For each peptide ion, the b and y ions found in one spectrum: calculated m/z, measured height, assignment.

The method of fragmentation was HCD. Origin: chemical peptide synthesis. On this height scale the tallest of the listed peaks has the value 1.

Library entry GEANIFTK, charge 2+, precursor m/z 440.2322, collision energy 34
147.113;0.36 = y1
187.071;1.00 = b2
248.160;0.70 = y2
258.108;0.08 = b3
395.229;0.89 = y3
508.313;0.30 = y4
622.356;0.28 = y5
693.393;0.84 = y6

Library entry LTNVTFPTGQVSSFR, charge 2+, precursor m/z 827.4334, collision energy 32
175.119;0.03 = y1
215.139;0.04 = b2
322.187;0.02 = y2
329.182;0.12 = b3
428.250;0.05 = b4
489.754;0.05 = y9^2
496.251;0.05 = y4
529.298;0.03 = b5
563.288;0.03 = y10^2
595.320;0.03 = y5
676.366;0.02 = b6
723.378;0.02 = y6
780.400;0.04 = y7
881.448;0.05 = y8
978.500;1.00 = y9
1125.569;0.35 = y10
1226.616;0.50 = y11
1325.685;0.05 = y12
1439.728;0.03 = y13

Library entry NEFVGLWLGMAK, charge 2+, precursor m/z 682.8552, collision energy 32
147.113;0.06 = y1
218.150;0.08 = y2
244.093;0.74 = b2
349.190;0.06 = y3
391.161;0.78 = b3
406.212;0.31 = y4
490.230;0.03 = b4
519.296;0.23 = y5
547.251;0.01 = b5
705.375;0.35 = y6
818.459;0.12 = y7
875.481;1.00 = y8
974.549;0.52 = y9
1121.618;0.40 = y10

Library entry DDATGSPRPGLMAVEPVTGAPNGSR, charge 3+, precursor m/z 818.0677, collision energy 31
175.119;0.04 = y1
231.061;0.16 = b2
265.638;0.04 = y5^2
302.098;0.10 = b3
403.146;0.06 = b4
478.251;0.14 = y10^2
530.268;0.30 = y5
599.780;0.05 = b12^2
601.305;0.10 = y6
635.298;0.13 = b13^2
658.327;0.40 = y7
684.832;0.02 = b14^2
759.374;0.67 = y8
800.353;0.07 = b8
858.443;0.16 = y9
953.502;0.12 = y19^2
955.496;1.00 = y10
1025.529;0.14 = y21^2
1067.512;0.16 = b11
1076.052;0.05 = y22^2
1084.538;0.18 = y11
1183.607;0.02 = y12
1198.552;0.07 = b12
1269.589;0.21 = b13
1368.658;0.11 = b14
1497.700;0.30 = b15

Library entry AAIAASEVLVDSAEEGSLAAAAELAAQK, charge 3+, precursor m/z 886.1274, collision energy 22
147.113;0.21 = y1
256.166;0.20 = b3
275.171;0.18 = y2
327.203;0.18 = b4
346.208;0.70 = y3
398.240;0.27 = b5
417.246;0.58 = y4
485.272;0.11 = b6
530.330;0.23 = y5
614.314;0.26 = b7
659.372;0.40 = y6
713.383;0.68 = b8
729.875;0.07 = y15^2
730.409;0.76 = y7
801.446;0.84 = y8
826.467;0.64 = b9
866.423;0.18 = y18^2
872.484;0.99 = y9
915.958;0.21 = y19^2
925.535;0.80 = b10
943.521;1.00 = y10
972.500;0.29 = y20^2
1022.034;0.12 = y21^2
1040.562;0.23 = b11
1056.605;0.18 = y11
1086.555;0.07 = y22^2
1127.594;0.10 = b12
1130.071;0.14 = y23^2
1200.658;0.18 = y13
1327.674;0.12 = b14
1329.701;0.07 = y14
1458.743;0.10 = y15
1529.781;0.08 = y16

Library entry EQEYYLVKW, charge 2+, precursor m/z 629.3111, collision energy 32
205.097;0.19 = y1
258.108;0.18 = b2
333.192;1.00 = y2
387.151;0.07 = b3
432.261;0.21 = y3
545.345;0.25 = y4
550.214;0.03 = b4
708.408;0.25 = y5
871.471;0.13 = y6
1000.514;0.18 = y7

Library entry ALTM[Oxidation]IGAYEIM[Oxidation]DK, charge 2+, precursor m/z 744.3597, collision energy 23
147.113;0.02 = y1
185.128;0.07 = b2
262.140;0.06 = y2
286.176;0.09 = b3
409.175;0.12 = y3
433.212;0.23 = b4
522.259;0.09 = y4
546.296;0.27 = b5
601.775;0.12 = y10^2
603.317;0.07 = b6
651.302;0.13 = y5
652.299;0.70 = y11^2
674.354;0.08 = b7
708.841;0.04 = y12^2
814.365;0.22 = y6
837.417;0.05 = b8
885.402;0.17 = y7
942.424;1.00 = y8
966.460;0.03 = b9
1055.508;0.31 = y9
1079.544;0.03 = b10
1202.543;0.10 = y10
1226.580;0.02 = b11
1303.591;0.07 = y11

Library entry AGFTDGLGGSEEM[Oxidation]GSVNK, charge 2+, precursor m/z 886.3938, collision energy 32
147.113;0.07 = y1
261.156;0.22 = y2
276.134;0.13 = b3
360.224;0.06 = y3
377.182;0.10 = b4
447.256;0.05 = y4
492.209;0.07 = b5
504.278;0.16 = y5
549.230;0.09 = b6
651.313;0.10 = y6
662.314;0.11 = b7
748.830;0.03 = y15^2
780.356;0.09 = y7
909.398;0.11 = y8
996.430;0.11 = y9
1053.452;0.30 = y10
1110.473;1.00 = y11
1121.475;0.02 = b12
1223.557;0.12 = y12
1280.579;0.25 = y13
1395.606;0.14 = y14
1496.653;0.03 = y15

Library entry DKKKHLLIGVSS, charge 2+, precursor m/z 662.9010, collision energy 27
106.050;0.05 = y1
193.082;0.22 = y2
244.129;0.08 = b2
292.150;0.03 = y3
349.172;0.06 = y4
372.224;0.04 = b3
462.256;0.08 = y5
488.819;0.21 = b8^2
500.319;0.06 = b4
517.329;0.15 = b9^2
566.864;1.00 = b10^2
575.340;0.04 = y6
605.388;0.17 = y11^2
610.380;0.38 = b11^2
637.378;0.02 = b5
688.424;0.03 = y7
750.462;0.07 = b6
825.483;0.07 = y8
863.546;0.13 = b7
976.630;0.16 = b8
1081.673;0.06 = y10
1132.720;0.08 = b10

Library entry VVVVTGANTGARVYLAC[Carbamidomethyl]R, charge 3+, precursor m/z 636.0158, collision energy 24
199.144;0.44 = b2
298.213;0.26 = b3
397.281;0.08 = b4
498.329;0.04 = b5
533.285;0.01 = y9^2
583.809;0.01 = y10^2
640.830;0.04 = y11^2
676.349;0.07 = y12^2
682.334;0.01 = y5
704.859;0.48 = y13^2
755.383;0.86 = y14^2
804.917;0.66 = y15^2
854.452;1.00 = y16^2
903.986;0.04 = y17^2

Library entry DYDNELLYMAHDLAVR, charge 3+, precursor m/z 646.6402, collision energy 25
175.119;0.04 = y1
274.187;0.01 = y2
279.098;0.26 = b2
345.224;0.02 = y3
355.701;0.04 = y6^2
391.219;0.04 = y7^2
394.124;0.10 = b3
456.740;0.10 = y8^2
458.309;0.04 = y4
508.167;0.03 = b4
538.271;0.28 = y9^2
573.336;0.04 = y5
594.813;0.33 = y10^2
637.210;0.09 = b5
651.355;0.39 = y11^2
710.394;0.08 = y6
715.877;0.18 = y12^2
750.294;0.02 = b6
772.898;0.30 = y13^2
781.432;0.09 = y7
830.412;1.00 = y14^2
863.378;0.01 = b7
912.472;0.09 = y8
1075.535;0.10 = y9
1188.619;0.03 = y10